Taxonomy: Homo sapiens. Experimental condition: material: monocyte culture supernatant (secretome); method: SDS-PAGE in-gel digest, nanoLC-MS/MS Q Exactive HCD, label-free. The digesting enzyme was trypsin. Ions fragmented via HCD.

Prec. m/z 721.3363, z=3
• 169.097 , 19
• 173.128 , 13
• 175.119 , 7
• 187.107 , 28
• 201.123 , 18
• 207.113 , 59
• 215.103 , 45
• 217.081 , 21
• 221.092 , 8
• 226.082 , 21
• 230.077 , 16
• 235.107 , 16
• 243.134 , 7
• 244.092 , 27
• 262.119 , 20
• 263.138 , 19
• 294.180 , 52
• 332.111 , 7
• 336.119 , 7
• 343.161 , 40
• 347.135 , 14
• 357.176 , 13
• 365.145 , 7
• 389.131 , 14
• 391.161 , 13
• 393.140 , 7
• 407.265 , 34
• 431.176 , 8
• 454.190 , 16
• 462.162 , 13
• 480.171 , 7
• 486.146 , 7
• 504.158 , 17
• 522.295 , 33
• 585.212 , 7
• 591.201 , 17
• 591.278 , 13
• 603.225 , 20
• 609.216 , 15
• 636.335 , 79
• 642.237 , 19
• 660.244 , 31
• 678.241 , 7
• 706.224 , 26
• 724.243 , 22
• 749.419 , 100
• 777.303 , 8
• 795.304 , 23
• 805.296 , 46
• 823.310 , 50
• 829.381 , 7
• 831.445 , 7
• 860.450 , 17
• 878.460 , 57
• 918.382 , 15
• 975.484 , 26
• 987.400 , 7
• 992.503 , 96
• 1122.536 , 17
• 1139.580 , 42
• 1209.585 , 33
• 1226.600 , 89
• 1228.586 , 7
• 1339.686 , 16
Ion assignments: int(IS-CO) at 173.128, a2+ at 187.107, int(IS) at 201.123, int(SF-CO) at 207.113, b2+ at 215.103, int(DT) at 217.081, int(GY) at 221.092, int(NE-H2O) at 226.082, int(ND) at 230.077, int(SF) at 235.107, int(EL) at 243.134, int(NE) at 244.092, int(FN) at 262.119, y2+ at 294.180, int(DTD) at 332.111, int(N(deam)GY) at 336.119, int(LND) at 343.161, int(NEL) at 357.176, int(DTDG) at 389.131, int(FNE) at 391.161, int(GN(deam)GY) at 393.140, y3+ at 407.265, b4+ at 431.176, y4+ at 522.295, b6-H2O+ at 585.212, b6+ at 603.225, y5+ at 636.335, b7-H2O+ at 642.237, b7+ at 660.244, y6+ at 749.419, b8-H2O+ at 805.296, b8+ at 823.310, y7-H2O+ at 860.450, y7+ at 878.460, b9-H2O+ at 918.382, y8-NH3+ at 975.484, y8+ at 992.503, y9-NH3+ at 1122.536, y9+ at 1139.580, y10-NH3+ at 1209.585, y10+ at 1226.600, y11+ at 1339.686
Ranked matches:
- VDTDGN(deam)GYISFNELNDLFK	99%
PTMs: deamidation on N6 | Calculated mass: 2160.9851 Da | Matched intensity: 82% | Backbone bonds with an ion: 14 of 18 | From protein: Plastin-2 (LCP1, P13796) | Position in protein: 21-39 | Organism: Homo sapiens | Precursor neutral mass: 2160.987 Da | Order taken from the database: V1-D2, T3-D4, G5-N6, F18-K19